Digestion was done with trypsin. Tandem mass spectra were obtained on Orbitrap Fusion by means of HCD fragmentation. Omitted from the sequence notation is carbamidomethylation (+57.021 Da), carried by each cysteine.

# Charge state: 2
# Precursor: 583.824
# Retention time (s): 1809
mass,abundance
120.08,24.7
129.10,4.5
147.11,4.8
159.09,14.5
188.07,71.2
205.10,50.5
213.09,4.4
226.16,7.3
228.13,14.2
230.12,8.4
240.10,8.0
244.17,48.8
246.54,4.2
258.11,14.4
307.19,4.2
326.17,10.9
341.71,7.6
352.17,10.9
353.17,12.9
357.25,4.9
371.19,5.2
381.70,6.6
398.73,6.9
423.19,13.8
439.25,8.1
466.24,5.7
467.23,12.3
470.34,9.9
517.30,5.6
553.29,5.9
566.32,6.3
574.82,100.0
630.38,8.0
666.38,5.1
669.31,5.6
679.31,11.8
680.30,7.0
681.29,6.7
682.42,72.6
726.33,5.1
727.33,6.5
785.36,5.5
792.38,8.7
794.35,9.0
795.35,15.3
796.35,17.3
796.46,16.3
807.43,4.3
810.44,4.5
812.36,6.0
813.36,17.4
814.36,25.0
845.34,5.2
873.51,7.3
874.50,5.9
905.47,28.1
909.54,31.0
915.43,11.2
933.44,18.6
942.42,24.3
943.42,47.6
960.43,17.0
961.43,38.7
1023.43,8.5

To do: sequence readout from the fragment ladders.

Converting the precursor at m/z 583.824 (2+) to neutral mass gives 1165.633 Da.

Starting from water plus a proton (19.018), the y series reads from the C-terminus:
y1 147.11: +128.09 = K
y2 244.17: +97.06 = P
y3 357.25: +113.08 = L/I
y4 470.34: +113.09 = L/I
y6 682.42: +212.08 = maybe D + P; order not shown
y7 796.46: +114.04 = N
y8 909.54: +113.08 = L/I
Remaining mass between the last y ion and MH+: 257.10 = maybe A + W, or C(+57.02) + P, or E + Q; order not shown

b series from the N-terminal end, starting value H+ (1.007):
b2 258.11: +257.10 = maybe A + W, or C(+57.02) + P, or E + Q; order not shown
b3 371.19: +113.08 = L/I

These steps get as far as [gap 257.10]LN[gap 212.08]LLPK, leaving the gaps open. L stands for leucine or isoleucine, which have the same mass.

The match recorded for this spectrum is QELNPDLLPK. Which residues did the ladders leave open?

QE accounts for the 257.10 gap (calc. 257.101).
PD accounts for the 212.08 gap (calc. 212.080).
Calculated mass 1165.634 Da; observed 1165.633 Da.

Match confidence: very high
Fragment matches: 147.11 y(1) +K, 244.17 y(2) +P, 357.25 y(3) +L, 470.34 y(4) +L, 682.42 y(6) +PD, 341.71 y(6)²⁺, 796.46 y(7) +N, 398.73 y(7)²⁺, 909.54 y(8) +L, 258.11 b(2) +QE, 371.19 b(3) +L, 129.10 y(1)-H2O, 226.16 y(2)-H2O, 240.10 b(2)-H2O, 467.23 b(4)-H2O, 679.31 b(6)-H2O, 792.38 b(7)-H2O, 905.47 b(8)-H2O, 230.12 a(2), 574.82 p-H2O²⁺, 326.17 PDL internal, 439.25 PDLL internal